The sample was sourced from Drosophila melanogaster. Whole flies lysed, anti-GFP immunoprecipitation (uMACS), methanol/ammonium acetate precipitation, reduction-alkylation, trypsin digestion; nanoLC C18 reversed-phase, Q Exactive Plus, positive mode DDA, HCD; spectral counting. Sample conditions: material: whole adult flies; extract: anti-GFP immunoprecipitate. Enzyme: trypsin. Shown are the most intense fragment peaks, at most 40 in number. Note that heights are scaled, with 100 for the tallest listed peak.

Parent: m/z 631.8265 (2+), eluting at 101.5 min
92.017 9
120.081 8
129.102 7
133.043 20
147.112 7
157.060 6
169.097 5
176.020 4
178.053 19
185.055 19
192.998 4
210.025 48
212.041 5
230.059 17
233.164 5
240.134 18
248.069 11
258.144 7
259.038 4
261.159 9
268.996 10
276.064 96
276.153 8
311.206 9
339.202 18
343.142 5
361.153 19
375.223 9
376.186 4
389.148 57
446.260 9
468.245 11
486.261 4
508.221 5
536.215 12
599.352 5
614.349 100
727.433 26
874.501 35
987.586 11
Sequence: C[+57.0215]DIFIPAAVEK
P(correct): 99%
Mods: carbamidomethylation on C1 | Formula: C57H91N13O17S | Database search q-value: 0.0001 | Species: Drosophila melanogaster | Measured neutral mass: 1261.638 Da
Ions assigned: y1 = 147.112, y2 = 276.153, y3 = 375.223, y4 = 446.260, y6 = 614.349, y7 = 727.433, y8 = 874.501, y9 = 987.586, b2 = 276.064, b3 = 389.148, b4 = 536.215, y1-H2O = 129.102, y2-H2O = 258.144, a1 = 133.043, a2 = 248.069, a3 = 361.153, a4 = 508.221, internal-PA = 169.097, internal-IF-CO = 233.164, internal-PAA = 240.134, internal-IF = 261.159, internal-PAAV = 339.202, internal-DIF = 376.186, internal-PAAVE = 468.245, imm. F = 120.081